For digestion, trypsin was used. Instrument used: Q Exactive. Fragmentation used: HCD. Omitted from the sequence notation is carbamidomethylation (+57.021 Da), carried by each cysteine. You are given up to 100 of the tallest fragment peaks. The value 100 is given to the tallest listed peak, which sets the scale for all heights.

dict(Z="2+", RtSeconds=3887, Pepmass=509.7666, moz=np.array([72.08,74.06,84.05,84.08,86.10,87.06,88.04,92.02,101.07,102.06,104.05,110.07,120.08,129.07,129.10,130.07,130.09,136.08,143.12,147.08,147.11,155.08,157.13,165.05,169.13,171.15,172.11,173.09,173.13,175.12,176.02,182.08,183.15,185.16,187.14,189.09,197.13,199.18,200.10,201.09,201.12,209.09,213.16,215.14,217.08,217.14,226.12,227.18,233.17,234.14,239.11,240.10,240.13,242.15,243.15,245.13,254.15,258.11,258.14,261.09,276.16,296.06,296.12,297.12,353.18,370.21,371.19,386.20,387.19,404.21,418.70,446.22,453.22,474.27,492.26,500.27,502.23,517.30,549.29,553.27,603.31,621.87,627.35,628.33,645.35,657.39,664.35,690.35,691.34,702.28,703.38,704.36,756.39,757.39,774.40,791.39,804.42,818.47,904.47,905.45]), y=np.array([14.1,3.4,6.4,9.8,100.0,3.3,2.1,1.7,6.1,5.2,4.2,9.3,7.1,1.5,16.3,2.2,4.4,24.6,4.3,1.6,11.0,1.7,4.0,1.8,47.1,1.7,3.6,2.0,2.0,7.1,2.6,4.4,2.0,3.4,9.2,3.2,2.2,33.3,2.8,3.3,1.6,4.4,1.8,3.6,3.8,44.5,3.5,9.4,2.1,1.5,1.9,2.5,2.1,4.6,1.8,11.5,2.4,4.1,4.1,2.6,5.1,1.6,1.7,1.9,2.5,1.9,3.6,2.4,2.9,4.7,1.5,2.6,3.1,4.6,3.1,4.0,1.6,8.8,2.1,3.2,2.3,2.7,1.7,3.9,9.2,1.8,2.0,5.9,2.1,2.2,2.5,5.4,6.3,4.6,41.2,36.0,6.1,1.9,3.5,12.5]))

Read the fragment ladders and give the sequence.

The neutral mass calculated from the precursor m/z 509.7666 and charge 2+ is 1017.519 Da.

y ions read from the C-terminal end; the starting point is water plus a proton (19.018):
y1 147.11: +128.09 = K
y2 276.16: +129.05 = E
y3 404.21: +128.05 = Q
y4 517.30: +113.09 = L/I
y5 645.35: +128.05 = Q
y6 774.40: +129.05 = E
y7 905.45: +131.05 = M
Interval from the last y ion to the full peptide (MH+): 113.08 = L/I

b ions read from the N-terminal end; the starting point is a proton (1.007):
b2 245.13: +244.12 = a gap consistent with F + P, or L/I + M
b4 502.23: +257.10 = a gap consistent with A + W, or C(+57.02) + P, or E + Q

Match = LMEQLQEK, mass (calc.) = 1017.516 Da. The mass differences alone cannot distinguish L from I.

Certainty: 0.99
Assignments: 84.05 [imm. E-H2O] | 84.08 [imm. K-NH3] | 86.10 [imm. L/I] | 101.07 [imm. Q] | 102.06 [imm. E] | 104.05 [imm. M] | 129.10 [y1-H2O] | 130.09 [y1-NH3] | 147.11 [y1] | 217.14 [a2] | 240.10 [int EQ-H2O] | 242.15 [int QL] | 245.13 [b2] | 258.11 [int EQ] | 258.14 [y2-H2O] | 261.09 [int ME] | 276.16 [y2] | 353.18 [int EQL-H2O] | 370.21 [int QLQ] | 371.19 [int EQL] | 386.20 [y3-H2O] | 387.19 [y3-NH3] | 404.21 [y3] | 453.22 [y7++] | 500.27 [y4-NH3] | 502.23 [b4] | 517.30 [y4] | 627.35 [y5-H2O] | 628.33 [y5-NH3] | 645.35 [y5] | 756.39 [y6-H2O] | 774.40 [y6] | 905.45 [y7]